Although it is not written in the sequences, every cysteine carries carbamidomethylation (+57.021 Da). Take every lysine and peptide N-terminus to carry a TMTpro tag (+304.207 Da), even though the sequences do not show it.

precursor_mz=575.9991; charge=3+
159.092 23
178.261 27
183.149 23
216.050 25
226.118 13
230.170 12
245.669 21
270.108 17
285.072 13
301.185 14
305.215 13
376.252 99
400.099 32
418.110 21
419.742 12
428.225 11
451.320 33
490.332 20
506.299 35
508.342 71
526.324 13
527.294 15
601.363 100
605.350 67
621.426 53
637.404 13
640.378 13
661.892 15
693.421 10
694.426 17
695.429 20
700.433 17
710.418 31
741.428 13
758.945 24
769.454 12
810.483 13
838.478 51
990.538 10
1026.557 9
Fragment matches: 305.215 [intact tag], 376.252 [b1], 419.742 [y8^2], 428.225 [y4], 527.294 [y5], 601.363 [b3], 640.378 [y6], 700.433 [b4], 741.428 [y7], 769.454 [b5-18], 838.478 [y8], 1026.557 [y10]
Top candidate: APQVSTPTLVE(-h2o)AAR
Est. probability: 0.85
Could also be: -
Modified residues: dehydration on E11 | Elemental formula: C70[13C]7H129N19[15N]2O23 | Monoisotopic mass: 1724.9746 Da | Precursor mass error: +0.5 ppm | Share of listed intensity explained: 35% | From protein: Albumin (Alb, P07724) | Location: 439-452 | Organism: Mus musculus | Stretches of unproven order: P2-Q3, S5-T6, E11-R14

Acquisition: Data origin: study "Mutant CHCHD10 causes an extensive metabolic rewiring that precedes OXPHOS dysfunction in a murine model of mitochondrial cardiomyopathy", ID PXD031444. Material from Mus musculus was analysed. Experimental condition: material: heart. Digestion protease: trypsin. How were the spectra acquired? On Orbitrap Fusion Lumos, using HCD.